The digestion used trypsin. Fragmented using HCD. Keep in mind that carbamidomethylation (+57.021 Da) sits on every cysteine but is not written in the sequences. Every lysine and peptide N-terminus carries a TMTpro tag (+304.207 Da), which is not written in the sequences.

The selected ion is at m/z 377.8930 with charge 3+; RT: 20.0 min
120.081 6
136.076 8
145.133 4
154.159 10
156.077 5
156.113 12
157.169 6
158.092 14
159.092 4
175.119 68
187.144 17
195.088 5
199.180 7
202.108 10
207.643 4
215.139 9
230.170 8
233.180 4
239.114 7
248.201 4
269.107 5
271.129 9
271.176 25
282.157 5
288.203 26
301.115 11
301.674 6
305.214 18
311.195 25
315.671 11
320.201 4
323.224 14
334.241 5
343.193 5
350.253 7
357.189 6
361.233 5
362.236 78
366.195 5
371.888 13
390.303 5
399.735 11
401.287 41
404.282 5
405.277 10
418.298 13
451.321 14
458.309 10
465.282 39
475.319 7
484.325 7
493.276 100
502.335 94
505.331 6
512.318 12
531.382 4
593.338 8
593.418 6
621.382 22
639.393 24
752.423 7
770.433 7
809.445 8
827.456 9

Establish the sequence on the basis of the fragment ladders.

With m/z 377.8930 and charge 3+, the precursor has a neutral mass of 1130.657 Da.

The y series goes from the C-terminus, and its starting value is water plus a proton (19.018):
y1 175.119: +156.101 = R
y2 288.203: +113.084 = L/I
y3 401.287: +113.084 = L/I
y4 502.335: +101.048 = T
y5 639.393: +137.058 = H
y6 770.433: +131.040 = M
Last y -> MH+ (whole peptide): 361.23 = G with the terminal +304.21

b series (read from the N-terminus; start 1.007, a proton):
b1 362.236: +361.229 = G with the terminal +304.21
b2 493.276: +131.040 = M

Peptide: GMHTIIR | calculated mass: 1130.655 Da. The steps do not tell L from I, so the letters chosen there are not shown by the ladders.

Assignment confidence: 99%
Peak assignments:
b2	493.276
y4	502.335
b1	362.236
y1	175.119
y3	401.287
a2	465.282
y2	288.203
y2-NH3	271.176
y5-H2O²⁺	311.195
y5	639.393
y5-H2O	621.382
tag ion	305.214
int(TI-CO)	187.144
y1-NH3	158.092
p-H2O³⁺	371.888
b3²⁺	315.671
int(TI)	215.139
int(HT)	239.114
y6	770.433
y4-H2O	484.325
y6-H2O	752.423
b4-H2O²⁺	357.189
int(MH)	269.107
a1	334.241
b4²⁺	366.195
y5²⁺	320.201